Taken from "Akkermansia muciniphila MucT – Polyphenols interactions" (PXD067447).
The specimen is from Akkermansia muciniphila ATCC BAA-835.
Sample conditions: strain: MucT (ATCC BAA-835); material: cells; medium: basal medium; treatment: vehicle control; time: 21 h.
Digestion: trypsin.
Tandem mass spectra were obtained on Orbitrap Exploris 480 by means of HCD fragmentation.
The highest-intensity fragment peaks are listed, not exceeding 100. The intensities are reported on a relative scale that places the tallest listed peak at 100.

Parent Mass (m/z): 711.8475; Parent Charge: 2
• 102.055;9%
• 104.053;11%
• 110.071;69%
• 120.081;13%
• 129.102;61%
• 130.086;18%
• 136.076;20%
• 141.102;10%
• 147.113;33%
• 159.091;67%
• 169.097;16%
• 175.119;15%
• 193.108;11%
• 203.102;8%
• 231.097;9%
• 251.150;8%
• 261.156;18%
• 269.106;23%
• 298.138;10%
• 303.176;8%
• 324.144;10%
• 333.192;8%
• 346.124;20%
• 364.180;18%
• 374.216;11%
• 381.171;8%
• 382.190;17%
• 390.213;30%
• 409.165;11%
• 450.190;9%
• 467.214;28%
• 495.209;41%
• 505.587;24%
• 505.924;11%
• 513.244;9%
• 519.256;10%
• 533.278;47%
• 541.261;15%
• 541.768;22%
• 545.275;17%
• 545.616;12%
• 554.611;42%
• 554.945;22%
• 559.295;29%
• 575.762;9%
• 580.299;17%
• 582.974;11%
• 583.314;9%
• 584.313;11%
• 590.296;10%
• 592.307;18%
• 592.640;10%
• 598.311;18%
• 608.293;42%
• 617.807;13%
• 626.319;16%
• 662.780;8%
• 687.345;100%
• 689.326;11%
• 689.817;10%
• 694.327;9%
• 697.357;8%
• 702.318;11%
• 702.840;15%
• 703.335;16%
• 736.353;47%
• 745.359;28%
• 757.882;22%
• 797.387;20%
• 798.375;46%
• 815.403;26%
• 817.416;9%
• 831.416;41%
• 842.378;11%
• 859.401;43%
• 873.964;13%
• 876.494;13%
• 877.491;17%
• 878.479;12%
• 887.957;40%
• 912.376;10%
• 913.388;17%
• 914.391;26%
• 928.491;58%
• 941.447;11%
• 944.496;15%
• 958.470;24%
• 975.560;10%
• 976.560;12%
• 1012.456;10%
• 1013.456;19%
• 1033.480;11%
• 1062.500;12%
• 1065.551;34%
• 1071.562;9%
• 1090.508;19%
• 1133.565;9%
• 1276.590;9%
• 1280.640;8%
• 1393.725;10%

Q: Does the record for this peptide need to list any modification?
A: No modification to report.

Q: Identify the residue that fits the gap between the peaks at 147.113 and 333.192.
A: Subtraction gives 186.079, which matches the residue mass of tryptophan (W) (186.079).

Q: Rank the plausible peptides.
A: GNWHLQPAEGWK
Probability correct: 99%
Runners-up: -

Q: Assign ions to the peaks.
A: 102.055 -> immonium E, 110.071 -> immonium H, 129.102 -> y1-H2O, 130.086 -> y1-NH3, 141.102 -> PA-CO internal, 147.113 -> y1, 159.091 -> immonium W, 169.097 -> PA internal, 251.150 -> HL internal, 298.138 -> PAE internal, 324.144 -> WH internal, 333.192 -> y2, 390.213 -> y3, 467.214 -> a4, 495.209 -> b4, 519.256 -> y4, 533.278 -> y9++, 580.299 -> a5, 590.296 -> y5, 608.293 -> b5, 617.807 -> y10-NH3++, 626.319 -> y10++, 687.345 -> y6, 702.840 -> parent-H2O++, 703.335 -> parent-NH3++, 736.353 -> b6, 797.387 -> y7-H2O, 798.375 -> y7-NH3, 815.403 -> y7, 928.491 -> y8, 1033.480 -> b9, 1065.551 -> y9, 1090.508 -> b10, 1276.590 -> b11
Probably mixed in: HMLPELKREHGADFIIVNGENAAAGR (4+), giving 175.119 -> y1, 269.106 -> b2, 303.176 -> y3, 374.216 -> y4, 382.190 -> b3, 559.295 -> y6, 745.359 -> y8, 859.401 -> y9, 958.470 -> y10